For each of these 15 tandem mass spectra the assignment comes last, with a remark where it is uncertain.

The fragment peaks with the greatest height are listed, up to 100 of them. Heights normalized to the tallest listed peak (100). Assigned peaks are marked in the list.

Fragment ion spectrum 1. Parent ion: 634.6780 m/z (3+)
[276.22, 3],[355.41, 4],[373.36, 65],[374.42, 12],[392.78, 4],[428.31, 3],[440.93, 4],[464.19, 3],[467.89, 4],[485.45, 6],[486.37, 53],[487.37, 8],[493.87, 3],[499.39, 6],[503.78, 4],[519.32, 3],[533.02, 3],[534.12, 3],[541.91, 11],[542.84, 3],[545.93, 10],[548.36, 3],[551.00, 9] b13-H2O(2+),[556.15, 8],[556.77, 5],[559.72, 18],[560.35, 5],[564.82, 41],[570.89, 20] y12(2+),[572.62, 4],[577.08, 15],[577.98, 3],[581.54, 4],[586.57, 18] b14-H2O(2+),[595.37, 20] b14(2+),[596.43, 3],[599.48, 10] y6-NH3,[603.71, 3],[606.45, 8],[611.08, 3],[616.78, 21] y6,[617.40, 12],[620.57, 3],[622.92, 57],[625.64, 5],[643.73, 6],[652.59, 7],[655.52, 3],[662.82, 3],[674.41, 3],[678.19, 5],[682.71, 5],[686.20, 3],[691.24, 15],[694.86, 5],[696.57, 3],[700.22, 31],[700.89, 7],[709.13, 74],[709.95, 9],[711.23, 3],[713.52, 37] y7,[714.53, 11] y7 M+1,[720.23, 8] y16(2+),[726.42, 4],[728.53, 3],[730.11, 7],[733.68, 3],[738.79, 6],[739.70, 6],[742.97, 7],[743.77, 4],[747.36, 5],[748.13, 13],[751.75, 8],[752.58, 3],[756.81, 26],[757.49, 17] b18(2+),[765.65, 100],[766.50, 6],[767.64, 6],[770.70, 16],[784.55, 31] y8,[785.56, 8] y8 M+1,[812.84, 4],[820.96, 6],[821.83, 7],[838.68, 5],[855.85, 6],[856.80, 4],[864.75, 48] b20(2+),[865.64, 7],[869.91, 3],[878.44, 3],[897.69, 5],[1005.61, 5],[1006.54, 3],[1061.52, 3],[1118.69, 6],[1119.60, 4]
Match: (ac)-AGGVHAGAVSVVAAPGVAVDR
Certainty: toss-up

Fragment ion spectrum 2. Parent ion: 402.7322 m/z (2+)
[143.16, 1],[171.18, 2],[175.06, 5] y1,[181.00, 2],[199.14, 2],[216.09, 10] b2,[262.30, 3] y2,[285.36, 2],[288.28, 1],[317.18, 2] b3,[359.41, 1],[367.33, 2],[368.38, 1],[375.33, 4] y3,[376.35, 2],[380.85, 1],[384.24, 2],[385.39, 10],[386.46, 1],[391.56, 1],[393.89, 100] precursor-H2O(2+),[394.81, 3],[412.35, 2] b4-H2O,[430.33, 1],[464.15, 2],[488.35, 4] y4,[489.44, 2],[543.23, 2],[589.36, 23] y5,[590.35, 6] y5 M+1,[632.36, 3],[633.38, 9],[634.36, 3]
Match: SQTILSR
Certainty: very likely
Formula: C33H61N11O12
Mass error: -0.3 ppm
Intensity explained: 74%

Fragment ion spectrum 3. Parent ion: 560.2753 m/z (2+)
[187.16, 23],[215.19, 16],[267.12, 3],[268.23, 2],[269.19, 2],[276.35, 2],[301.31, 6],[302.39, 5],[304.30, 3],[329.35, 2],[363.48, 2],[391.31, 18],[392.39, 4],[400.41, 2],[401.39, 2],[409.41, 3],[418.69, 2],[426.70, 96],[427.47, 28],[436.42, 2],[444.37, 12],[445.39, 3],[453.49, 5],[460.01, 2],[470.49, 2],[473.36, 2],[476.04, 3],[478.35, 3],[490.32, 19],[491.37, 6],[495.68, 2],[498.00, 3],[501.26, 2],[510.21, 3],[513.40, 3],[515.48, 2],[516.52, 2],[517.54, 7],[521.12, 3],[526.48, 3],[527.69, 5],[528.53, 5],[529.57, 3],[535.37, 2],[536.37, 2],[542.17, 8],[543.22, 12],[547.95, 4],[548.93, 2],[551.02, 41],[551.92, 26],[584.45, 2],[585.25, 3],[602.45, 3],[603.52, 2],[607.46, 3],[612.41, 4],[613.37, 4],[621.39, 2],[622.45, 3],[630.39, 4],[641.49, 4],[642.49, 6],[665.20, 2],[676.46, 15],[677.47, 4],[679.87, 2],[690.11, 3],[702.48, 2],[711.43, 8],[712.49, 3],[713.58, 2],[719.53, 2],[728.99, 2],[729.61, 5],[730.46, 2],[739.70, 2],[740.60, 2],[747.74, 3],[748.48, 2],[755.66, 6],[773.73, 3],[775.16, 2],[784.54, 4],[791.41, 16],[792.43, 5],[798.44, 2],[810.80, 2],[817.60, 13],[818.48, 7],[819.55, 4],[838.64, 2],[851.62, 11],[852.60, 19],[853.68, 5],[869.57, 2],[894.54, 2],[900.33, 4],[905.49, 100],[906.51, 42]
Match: not identified

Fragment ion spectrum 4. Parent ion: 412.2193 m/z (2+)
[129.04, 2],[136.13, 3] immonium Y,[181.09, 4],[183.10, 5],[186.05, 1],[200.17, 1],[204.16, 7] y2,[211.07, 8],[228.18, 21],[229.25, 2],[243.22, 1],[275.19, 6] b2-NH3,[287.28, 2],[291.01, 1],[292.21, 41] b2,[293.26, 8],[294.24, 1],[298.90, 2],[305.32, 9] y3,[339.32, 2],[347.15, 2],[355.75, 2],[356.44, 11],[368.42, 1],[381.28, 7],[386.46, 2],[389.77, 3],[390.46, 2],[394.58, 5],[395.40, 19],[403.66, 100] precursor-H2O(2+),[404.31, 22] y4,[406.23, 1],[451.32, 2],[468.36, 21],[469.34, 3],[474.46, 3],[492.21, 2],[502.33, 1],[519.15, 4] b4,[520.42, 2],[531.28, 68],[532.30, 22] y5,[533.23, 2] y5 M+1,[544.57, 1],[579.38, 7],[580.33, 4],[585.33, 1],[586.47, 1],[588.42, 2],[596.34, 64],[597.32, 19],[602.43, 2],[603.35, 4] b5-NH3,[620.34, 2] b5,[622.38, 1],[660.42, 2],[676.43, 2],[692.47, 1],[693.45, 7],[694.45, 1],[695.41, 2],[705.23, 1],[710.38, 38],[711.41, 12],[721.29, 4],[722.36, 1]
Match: QYQVTGK
Certainty: very likely
Formula: C36H58N10O12
Mass error: +0.6 ppm
Intensity explained: 36%

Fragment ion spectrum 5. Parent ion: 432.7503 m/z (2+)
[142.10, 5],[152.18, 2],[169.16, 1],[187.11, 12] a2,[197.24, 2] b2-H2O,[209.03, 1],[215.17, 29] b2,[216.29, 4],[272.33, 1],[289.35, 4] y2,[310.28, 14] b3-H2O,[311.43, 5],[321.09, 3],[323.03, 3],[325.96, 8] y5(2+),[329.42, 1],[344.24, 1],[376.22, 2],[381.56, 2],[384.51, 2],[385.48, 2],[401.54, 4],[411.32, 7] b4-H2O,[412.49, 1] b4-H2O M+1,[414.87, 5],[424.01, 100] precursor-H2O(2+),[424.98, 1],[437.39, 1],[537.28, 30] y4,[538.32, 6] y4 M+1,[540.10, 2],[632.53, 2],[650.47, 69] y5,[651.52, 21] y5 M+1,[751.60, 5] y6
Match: LTLTFNR
Certainty: likely

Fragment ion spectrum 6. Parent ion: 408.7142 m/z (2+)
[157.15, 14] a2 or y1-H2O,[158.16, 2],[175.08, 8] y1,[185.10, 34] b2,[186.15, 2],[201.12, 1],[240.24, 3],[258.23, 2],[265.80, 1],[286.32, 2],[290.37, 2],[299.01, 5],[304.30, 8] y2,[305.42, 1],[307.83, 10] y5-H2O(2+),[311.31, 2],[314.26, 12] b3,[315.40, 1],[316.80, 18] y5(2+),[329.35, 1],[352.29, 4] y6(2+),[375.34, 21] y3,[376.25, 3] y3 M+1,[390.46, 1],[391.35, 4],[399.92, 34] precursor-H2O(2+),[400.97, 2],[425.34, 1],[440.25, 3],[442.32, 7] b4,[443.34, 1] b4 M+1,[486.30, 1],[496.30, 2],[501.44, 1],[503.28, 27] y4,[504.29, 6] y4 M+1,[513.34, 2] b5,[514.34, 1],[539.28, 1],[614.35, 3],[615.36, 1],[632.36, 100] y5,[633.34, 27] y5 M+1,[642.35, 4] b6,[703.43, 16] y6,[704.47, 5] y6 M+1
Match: LAEQAER
Certainty: very likely
Formula: C33H57N11O13
Mass error: +0.1 ppm
Intensity explained: 88%

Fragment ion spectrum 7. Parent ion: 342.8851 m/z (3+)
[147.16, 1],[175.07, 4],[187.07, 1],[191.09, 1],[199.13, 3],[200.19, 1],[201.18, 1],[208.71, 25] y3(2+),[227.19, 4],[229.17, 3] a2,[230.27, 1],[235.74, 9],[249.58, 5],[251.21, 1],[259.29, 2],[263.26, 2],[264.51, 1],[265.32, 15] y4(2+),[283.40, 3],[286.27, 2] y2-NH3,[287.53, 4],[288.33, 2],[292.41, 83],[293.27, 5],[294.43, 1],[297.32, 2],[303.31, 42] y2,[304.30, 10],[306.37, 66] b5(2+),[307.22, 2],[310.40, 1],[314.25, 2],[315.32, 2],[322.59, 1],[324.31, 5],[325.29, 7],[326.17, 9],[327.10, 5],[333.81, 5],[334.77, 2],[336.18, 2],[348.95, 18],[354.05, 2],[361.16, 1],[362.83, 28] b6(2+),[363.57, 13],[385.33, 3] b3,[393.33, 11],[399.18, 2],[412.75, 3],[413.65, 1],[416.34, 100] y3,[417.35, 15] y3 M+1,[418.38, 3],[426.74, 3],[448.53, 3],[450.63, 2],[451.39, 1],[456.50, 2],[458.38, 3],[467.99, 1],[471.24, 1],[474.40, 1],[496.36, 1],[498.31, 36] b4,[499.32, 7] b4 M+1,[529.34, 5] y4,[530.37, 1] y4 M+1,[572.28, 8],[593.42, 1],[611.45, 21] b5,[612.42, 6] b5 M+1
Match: QQQILIRK
Certainty: long shot
Other candidates: KAIGQLQLR, long shot
Another sequence also explains some of the peaks.

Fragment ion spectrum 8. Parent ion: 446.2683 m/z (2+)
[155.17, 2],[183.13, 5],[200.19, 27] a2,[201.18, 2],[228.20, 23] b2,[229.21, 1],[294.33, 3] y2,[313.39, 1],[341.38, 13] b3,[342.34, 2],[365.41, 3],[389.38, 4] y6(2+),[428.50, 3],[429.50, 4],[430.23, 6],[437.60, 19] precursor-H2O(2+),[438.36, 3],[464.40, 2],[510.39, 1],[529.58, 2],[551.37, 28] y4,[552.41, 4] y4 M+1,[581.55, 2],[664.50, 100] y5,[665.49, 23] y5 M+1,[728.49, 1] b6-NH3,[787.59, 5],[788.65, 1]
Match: NLIKEFK
Certainty: toss-up
Other candidates: NLSILGFK, long shot
Another sequence also explains some of the peaks.

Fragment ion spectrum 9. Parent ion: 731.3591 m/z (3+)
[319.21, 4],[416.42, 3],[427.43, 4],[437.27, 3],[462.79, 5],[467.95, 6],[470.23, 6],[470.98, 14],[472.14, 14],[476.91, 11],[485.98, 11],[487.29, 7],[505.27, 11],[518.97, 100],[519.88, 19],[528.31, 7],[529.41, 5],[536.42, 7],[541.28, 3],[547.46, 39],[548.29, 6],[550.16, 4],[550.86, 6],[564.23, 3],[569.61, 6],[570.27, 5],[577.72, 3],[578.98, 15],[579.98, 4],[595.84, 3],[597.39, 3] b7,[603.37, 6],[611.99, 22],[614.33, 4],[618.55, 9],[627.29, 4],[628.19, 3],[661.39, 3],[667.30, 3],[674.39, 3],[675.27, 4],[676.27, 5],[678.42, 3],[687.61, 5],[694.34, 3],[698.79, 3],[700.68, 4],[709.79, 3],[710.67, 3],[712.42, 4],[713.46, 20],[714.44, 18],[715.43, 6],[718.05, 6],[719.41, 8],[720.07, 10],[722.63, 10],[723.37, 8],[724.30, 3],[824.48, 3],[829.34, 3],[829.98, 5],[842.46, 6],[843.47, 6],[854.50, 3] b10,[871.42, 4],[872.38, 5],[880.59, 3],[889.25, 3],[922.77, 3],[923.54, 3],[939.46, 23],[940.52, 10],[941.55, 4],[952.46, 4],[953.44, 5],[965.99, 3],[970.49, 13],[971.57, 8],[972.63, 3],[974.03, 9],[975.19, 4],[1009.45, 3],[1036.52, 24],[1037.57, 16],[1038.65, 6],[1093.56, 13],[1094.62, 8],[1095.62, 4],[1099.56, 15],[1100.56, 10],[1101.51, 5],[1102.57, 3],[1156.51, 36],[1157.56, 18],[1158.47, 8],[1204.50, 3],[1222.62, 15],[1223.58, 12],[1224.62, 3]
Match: GQVGPTGEAGSRGPPGSVGENGPK
Certainty: long shot

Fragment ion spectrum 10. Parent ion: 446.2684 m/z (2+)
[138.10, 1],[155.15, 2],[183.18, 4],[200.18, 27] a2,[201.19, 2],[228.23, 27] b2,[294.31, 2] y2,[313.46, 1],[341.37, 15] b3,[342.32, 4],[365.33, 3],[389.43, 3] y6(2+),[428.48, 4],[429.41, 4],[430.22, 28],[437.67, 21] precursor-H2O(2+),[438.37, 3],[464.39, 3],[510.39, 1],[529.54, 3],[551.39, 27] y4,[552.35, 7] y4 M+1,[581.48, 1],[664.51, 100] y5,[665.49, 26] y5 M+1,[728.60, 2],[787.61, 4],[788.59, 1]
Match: NLIKEFK
Certainty: toss-up
Other candidates: NLSILGFK, long shot; IGGISGIFK, long shot
Another sequence also explains some of the peaks.

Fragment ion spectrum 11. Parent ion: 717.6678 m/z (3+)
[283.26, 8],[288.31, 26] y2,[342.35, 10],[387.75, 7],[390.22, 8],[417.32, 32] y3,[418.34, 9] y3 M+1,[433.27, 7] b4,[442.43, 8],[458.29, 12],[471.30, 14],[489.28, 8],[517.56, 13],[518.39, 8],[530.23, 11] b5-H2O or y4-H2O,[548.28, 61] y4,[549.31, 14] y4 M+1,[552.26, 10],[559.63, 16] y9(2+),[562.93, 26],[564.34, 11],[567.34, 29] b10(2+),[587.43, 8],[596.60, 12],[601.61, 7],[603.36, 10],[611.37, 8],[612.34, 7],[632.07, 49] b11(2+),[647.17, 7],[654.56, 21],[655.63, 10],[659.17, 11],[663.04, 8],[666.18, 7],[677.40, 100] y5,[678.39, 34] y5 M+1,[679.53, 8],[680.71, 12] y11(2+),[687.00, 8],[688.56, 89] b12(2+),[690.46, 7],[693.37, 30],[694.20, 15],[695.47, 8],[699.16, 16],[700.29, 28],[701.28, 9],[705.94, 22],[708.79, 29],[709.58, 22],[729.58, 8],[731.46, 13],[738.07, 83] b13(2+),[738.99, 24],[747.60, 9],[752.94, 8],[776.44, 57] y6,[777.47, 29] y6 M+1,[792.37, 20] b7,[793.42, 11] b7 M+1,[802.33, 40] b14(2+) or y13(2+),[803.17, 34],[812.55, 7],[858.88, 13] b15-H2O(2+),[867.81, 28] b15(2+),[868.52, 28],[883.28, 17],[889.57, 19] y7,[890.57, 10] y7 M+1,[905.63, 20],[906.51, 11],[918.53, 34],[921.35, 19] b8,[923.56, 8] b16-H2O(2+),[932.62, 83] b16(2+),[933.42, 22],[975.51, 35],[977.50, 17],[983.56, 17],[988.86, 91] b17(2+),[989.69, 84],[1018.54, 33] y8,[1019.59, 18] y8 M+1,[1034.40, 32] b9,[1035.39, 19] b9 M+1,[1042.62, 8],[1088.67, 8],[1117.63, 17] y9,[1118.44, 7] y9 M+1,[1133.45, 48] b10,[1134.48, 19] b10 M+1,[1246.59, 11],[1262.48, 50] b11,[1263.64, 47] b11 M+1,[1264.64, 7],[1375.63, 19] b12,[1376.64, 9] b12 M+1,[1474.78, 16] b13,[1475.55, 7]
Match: ADM(ox)VDDEELVELVEMEIR
Certainty: near certain
Formula: C89H147N21O36S2
Mass error: +2.6 ppm
Intensity explained: 60%

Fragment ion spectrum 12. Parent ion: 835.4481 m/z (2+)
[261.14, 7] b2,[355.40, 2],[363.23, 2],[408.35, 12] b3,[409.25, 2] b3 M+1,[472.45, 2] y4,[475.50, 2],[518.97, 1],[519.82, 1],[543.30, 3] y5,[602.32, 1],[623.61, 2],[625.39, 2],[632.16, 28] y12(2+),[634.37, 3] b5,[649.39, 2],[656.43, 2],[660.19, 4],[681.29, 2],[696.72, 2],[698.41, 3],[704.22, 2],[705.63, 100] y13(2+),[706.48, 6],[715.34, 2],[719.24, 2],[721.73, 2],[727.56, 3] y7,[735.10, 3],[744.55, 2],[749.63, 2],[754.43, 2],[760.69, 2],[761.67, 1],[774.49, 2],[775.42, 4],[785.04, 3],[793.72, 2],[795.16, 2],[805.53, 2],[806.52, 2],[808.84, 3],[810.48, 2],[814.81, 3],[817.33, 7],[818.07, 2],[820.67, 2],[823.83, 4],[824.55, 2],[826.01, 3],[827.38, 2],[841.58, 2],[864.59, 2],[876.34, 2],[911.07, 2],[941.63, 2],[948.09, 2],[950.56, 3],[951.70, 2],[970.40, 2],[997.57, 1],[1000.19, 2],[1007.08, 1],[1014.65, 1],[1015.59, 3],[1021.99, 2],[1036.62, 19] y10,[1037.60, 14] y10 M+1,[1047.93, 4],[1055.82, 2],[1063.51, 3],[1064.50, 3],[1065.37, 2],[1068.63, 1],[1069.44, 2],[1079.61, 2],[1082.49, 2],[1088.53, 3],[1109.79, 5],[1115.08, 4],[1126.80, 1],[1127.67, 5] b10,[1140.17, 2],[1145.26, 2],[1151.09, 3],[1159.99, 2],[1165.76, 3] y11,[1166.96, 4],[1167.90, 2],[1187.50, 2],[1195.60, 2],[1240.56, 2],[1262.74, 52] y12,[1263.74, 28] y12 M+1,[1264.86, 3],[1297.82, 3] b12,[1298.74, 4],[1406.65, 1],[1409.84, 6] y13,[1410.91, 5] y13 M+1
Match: MEFPEPVIALAVEPK
Certainty: near certain
Formula: C78H124N16O22S
Mass error: +1.2 ppm
Intensity explained: 61%

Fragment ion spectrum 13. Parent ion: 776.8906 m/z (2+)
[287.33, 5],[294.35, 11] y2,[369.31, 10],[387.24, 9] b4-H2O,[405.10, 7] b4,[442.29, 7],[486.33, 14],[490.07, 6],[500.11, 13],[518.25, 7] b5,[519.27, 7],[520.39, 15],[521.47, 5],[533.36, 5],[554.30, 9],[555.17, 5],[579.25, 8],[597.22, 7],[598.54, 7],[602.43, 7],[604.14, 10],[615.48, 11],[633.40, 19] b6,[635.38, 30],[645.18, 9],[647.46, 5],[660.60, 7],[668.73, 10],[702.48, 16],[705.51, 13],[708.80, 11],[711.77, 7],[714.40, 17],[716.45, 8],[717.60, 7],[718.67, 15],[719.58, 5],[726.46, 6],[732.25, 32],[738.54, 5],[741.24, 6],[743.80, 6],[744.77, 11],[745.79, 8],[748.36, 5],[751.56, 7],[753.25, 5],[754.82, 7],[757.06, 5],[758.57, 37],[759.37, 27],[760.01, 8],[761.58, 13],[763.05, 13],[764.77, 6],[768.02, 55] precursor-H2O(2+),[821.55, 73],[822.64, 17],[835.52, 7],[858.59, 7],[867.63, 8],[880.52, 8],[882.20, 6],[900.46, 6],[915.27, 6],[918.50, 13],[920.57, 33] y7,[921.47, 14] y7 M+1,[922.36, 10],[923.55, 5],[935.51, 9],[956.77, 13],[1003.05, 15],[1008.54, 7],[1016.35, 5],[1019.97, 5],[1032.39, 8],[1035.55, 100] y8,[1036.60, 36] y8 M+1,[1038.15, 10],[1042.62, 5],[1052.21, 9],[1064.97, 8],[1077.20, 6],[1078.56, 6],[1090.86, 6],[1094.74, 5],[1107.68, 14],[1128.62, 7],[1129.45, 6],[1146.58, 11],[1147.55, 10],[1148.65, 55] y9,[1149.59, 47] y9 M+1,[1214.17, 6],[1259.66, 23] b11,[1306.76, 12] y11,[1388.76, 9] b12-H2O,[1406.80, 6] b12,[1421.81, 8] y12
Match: MDGTLDIWDLVFK
Certainty: likely

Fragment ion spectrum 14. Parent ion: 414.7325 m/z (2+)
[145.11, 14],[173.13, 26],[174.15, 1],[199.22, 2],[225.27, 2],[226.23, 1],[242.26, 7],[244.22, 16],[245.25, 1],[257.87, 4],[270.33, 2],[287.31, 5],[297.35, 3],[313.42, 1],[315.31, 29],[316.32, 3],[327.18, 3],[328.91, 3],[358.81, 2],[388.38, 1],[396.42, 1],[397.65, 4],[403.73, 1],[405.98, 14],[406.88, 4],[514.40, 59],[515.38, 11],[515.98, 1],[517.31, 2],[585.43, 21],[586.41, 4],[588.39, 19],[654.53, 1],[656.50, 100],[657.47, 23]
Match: no reliable match

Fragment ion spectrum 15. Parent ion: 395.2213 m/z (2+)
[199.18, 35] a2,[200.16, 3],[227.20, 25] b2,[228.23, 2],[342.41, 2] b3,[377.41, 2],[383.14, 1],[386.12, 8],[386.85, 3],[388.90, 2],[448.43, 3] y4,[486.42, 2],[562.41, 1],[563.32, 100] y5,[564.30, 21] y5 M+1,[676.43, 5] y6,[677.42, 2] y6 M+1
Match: LLDEATK
Certainty: likely

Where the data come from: The peptides result from digestion with trypsin. Expect fragment mass errors of up to 0.5 m/z.